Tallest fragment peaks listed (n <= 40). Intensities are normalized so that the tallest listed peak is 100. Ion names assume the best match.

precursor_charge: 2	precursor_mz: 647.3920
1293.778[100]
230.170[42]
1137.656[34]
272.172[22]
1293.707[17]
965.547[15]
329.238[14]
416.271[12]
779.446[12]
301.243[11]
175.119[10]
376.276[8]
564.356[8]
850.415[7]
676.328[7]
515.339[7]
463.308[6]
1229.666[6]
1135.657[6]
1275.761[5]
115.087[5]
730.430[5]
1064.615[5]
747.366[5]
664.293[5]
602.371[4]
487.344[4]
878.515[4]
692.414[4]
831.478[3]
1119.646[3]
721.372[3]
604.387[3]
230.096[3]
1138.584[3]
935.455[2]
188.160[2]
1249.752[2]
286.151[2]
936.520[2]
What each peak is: y1 = 376.276; y2 = 463.308; y3 = 564.356; y4 = 692.414; y5 = 779.446; y6 = 878.515; y7 = 965.547; b1 = 329.238; b2 = 416.271; b3 = 515.339; b4 = 602.371; b5 = 730.430; b6 = 831.478; a1 = 301.243; a3 = 487.344; prec = 1293.778; intact tag = 230.170
Rank 1: (+229.16)-VSVSQTSK(+229.16)
Conf.: very high, 99%
Modifications: a TMT 6/10/11-plex tag on the N-terminus and a TMT 6/10/11-plex tag on K8; Chemical formula: C50[13C]8H102N12[15N]2O18; Precursor mass error: -0.9 ppm; Explained intensity: 62%; Backbone bonds with an ion: 7 of 7; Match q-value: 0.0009; Protein: Coagulation factor IX (F9, P00740); Residues: 181-188; Measured neutral mass: 1292.769 Da

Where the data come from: Organism(s): Homo sapiens. Experimental condition: material: esophageal biopsy; multiplexed: Barrett's esophagus, paired adjacent normal and non-Barrett's control biopsies. Protein digestion was performed with trypsin. The instrument was Q Exactive HF-X. Note that fragments of known charge are reported as if singly charged.